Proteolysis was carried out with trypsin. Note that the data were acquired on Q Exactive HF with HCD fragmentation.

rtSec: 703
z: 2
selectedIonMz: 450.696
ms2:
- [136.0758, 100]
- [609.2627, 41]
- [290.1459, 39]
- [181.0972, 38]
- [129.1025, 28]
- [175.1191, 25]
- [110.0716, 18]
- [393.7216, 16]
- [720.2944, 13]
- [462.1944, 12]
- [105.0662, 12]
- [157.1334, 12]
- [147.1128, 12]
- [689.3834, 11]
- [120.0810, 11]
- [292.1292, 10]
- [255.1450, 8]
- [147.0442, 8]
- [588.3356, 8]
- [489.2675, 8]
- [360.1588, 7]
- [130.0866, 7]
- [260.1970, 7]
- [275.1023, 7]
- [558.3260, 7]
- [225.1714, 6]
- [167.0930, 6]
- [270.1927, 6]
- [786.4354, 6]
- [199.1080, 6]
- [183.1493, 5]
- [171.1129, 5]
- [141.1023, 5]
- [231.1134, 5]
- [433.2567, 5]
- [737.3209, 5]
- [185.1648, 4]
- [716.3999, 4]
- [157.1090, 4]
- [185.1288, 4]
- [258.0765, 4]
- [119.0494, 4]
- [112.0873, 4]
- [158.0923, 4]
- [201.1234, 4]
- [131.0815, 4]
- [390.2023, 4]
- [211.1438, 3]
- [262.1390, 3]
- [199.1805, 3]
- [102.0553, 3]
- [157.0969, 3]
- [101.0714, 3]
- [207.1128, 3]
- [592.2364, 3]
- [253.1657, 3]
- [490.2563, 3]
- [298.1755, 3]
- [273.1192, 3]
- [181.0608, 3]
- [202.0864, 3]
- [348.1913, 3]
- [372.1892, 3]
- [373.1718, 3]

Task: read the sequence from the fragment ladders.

Precursor neutral mass is 899.377 Da (m/z 450.696, charge state 2+).

Take water plus a proton (19.018) as the start and read the y series from the C-terminus:
y1 175.1191: +156.1013 = R
y2 290.1459: +115.0268 = D
y4 462.1944: +172.0485 = a mass that would fit D + G
y5 609.2627: +147.0683 = F
y6 737.3209: +128.0582 = Q
From the last y ion to the whole peptide (MH+): 163.06 = Y

Result: YQF(172.0485 Da)DR, incomplete where a mass is shown.

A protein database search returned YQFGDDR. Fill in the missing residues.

172.0485 = GD (calculated 172.048)
Peptide mass: 899.377 Da (calculated).

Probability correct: 99%
Fragment annotation:
136.0758  Y immonium
609.2627  y5
290.1459  y2
175.1191  y1
720.2944  y6-NH3
462.1944  y4
120.0810  F immonium
292.1292  b2
360.1588  y6-H2O²⁺
275.1023  b2-NH3
737.3209  y6
157.1090  y1-H2O
112.0873  R-NH3 immonium
158.0923  y1-NH3
101.0714  Q immonium
592.2364  y5-NH3
273.1192  y2-NH3